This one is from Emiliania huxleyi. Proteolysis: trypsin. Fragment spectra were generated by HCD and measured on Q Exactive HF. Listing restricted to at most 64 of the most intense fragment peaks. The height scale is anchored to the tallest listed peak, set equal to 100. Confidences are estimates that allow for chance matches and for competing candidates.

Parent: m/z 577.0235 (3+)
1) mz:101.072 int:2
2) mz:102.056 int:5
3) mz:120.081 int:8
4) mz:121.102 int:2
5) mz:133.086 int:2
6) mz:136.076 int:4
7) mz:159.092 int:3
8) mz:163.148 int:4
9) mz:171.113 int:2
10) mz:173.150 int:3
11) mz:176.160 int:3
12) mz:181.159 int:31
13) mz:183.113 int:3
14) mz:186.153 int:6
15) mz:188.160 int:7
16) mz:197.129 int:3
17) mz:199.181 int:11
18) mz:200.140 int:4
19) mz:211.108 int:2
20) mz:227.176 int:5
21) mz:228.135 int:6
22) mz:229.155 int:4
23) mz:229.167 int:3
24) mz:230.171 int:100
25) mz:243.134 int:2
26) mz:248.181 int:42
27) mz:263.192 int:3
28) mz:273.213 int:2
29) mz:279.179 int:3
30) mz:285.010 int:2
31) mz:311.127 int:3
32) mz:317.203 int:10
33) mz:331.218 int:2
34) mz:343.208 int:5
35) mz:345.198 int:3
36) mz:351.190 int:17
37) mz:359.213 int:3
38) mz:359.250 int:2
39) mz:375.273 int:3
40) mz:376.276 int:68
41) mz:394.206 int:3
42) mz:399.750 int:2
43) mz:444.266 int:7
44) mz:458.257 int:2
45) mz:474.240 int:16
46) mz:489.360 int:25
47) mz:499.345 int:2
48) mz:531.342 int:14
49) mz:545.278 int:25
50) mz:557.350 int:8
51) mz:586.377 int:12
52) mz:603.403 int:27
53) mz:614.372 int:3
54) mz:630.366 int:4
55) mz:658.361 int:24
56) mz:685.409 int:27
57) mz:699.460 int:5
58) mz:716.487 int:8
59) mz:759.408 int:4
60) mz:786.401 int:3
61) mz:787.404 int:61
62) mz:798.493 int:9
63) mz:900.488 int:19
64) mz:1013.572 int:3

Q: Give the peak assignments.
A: imm(E) = 102.06, internal-IL-CO = 199.18, internal-LN-CO = 200.14, internal-IL = 227.18, internal-LN = 228.14, whole tag = 230.17, internal-LE = 243.13, a1 = 331.22, b1 = 359.21, y1-NH3 = 359.25, y1 = 376.28, b2 = 474.24, y2 = 489.36, b3 = 545.28, y3-NH3 = 586.38, y3 = 603.40, a4 = 630.37, b4 = 658.36, y4-NH3 = 699.46, y4 = 716.49, a5 = 759.41, b5 = 787.40, b6 = 900.49, b7 = 1013.57

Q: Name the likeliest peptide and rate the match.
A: [TMT6plex]-EDALEILLNLK[TMT6plex], secure

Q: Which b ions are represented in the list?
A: b1, b2, b3, b4, b5, b6 and b7.

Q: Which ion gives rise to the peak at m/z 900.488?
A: m/z 900.488 is b6: the first 6 residues (EDALEI), charge 1+.